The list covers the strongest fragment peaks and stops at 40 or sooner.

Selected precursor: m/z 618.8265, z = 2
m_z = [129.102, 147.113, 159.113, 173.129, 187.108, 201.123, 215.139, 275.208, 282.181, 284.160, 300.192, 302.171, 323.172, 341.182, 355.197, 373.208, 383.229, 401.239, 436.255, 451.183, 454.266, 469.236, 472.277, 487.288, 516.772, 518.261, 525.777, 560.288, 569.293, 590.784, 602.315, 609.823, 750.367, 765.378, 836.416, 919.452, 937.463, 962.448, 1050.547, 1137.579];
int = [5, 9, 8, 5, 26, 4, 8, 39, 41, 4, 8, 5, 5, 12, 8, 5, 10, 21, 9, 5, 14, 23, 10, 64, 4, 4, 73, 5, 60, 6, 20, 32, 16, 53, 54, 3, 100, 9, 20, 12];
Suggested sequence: VSITAYDPDKK (99%)
Formula: C55H89N13O19 | Precursor mass error: -1.1 ppm | Cleavages seen: 9 of 10 | Neutral mass: 1235.638 Da | Residues whose order the peaks leave open: P8-D9
Ion assignments: y1-H2O+ = 129.102, y1+ = 147.113, a2+ = 159.113, int(SI-CO) = 173.129, b2+ = 187.108, int(SI) = 201.123, int(IT) = 215.139, y2+ = 275.208, b3-H2O+ = 282.181, int(SIT-H2O) = 284.160, b3+ = 300.192, int(SIT) = 302.171, int(PDK) = 341.182, y3-NH3+ = 373.208, b4-H2O+ = 383.229, b4+ = 401.239, int(TAYD) = 451.183, b5-H2O+ = 454.266, y8++ = 469.236, b5+ = 472.277, y4+ = 487.288, y9-H2O++ = 516.772, y9++ = 525.777, y10-H2O++ = 560.288, y10++ = 569.293, y5+ = 602.315, prec-H2O++ = 609.823, b7+ = 750.367, y6+ = 765.378, y7+ = 836.416, y8-H2O+ = 919.452, y8+ = 937.463, b9+ = 962.448, y9+ = 1050.547, y10+ = 1137.579

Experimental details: Sample details: run type: standard. The spectra were recorded with HCD fragmentation. Source: synthetic peptides.